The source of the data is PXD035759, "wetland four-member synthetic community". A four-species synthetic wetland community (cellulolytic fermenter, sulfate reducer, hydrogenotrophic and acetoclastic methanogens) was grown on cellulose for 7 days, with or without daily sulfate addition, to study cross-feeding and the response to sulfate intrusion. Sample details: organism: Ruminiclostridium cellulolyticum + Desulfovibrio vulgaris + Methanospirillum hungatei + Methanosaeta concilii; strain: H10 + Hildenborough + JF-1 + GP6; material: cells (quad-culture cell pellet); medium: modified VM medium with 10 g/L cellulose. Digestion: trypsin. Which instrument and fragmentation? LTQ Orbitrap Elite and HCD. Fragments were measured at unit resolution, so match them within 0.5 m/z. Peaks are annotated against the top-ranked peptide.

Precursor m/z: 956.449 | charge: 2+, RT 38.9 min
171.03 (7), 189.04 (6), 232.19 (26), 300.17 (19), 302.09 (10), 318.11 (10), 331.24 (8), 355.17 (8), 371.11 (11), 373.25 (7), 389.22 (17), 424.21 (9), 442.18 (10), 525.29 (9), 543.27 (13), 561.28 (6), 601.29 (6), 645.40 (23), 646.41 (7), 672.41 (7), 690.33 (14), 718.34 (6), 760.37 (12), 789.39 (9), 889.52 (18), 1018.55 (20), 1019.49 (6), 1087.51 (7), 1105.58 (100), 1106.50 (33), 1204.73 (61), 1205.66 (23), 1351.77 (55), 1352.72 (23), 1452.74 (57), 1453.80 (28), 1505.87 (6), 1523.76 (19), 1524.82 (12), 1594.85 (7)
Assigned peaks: 171.03 b2-H2O | 189.04 b2 | 232.19 y2 | 300.17 b3-H2O | 318.11 b3 | 331.24 y3 | 371.11 b4-H2O | 389.22 b4 | 442.18 b5-H2O | 543.27 b6-H2O | 561.28 b6 | 645.40 y6 | 646.41 y6 13C | 690.33 b7-H2O | 760.37 y7 | 789.39 b8-H2O | 889.52 y8 | 1018.55 y9 | 1019.49 y9 13C | 1087.51 y10-H2O | 1105.58 y10 | 1106.50 y10 13C | 1204.73 y11 | 1205.66 y11 13C | 1351.77 y12 | 1352.72 y12 13C | 1452.74 y13 | 1453.80 y13 13C | 1505.87 y14-H2O | 1523.76 y14 | 1524.82 y14 13C | 1594.85 y15
Top hit: STEAATFVSEEDNSLVGR
P(correct): 99%
PTMs: none
Elemental formula: C79H126N22O33
Share of listed intensity explained: 92%
Protein: NLP/P60 protein (Ccel_1956, B8I3G1)
Position in protein: 160-177
Observed mass: 1910.883 Da